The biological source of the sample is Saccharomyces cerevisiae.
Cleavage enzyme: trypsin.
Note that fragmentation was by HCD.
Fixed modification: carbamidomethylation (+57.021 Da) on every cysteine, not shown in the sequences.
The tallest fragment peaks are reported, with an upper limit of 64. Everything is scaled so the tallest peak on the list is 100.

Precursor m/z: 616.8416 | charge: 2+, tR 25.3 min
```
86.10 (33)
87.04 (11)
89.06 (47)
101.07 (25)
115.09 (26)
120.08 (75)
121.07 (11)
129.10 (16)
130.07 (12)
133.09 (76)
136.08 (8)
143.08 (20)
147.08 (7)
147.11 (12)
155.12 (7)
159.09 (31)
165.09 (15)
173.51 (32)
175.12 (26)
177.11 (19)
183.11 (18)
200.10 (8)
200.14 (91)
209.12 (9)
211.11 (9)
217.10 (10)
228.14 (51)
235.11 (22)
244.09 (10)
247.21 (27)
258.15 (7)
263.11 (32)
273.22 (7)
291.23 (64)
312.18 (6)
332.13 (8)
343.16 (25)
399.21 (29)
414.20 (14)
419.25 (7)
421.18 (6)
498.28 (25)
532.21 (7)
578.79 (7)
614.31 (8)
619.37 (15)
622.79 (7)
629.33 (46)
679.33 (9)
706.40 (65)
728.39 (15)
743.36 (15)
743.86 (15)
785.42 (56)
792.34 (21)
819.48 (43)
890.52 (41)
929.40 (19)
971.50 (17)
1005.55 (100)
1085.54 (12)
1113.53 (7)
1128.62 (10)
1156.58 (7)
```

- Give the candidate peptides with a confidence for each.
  {"NLDALSSIIMR": 0.99}

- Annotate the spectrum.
  m/z 175.12: y1
m/z 419.25: y3
m/z 619.37: y5
m/z 706.40: y6
m/z 819.48: y7
m/z 890.52: y8
m/z 1005.55: y9
m/z 228.14: b2
m/z 343.16: b3
m/z 414.20: b4
m/z 211.11: b2-NH3
m/z 200.14: a2
m/z 86.10: Imm-L/I

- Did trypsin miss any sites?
  No site was missed.

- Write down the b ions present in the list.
  b2, b3 and b4.

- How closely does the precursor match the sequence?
  Expected m/z 616.8370; deviation +7.4 ppm.

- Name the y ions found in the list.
  y1, y3, y5, y6, y7, y8 and y9.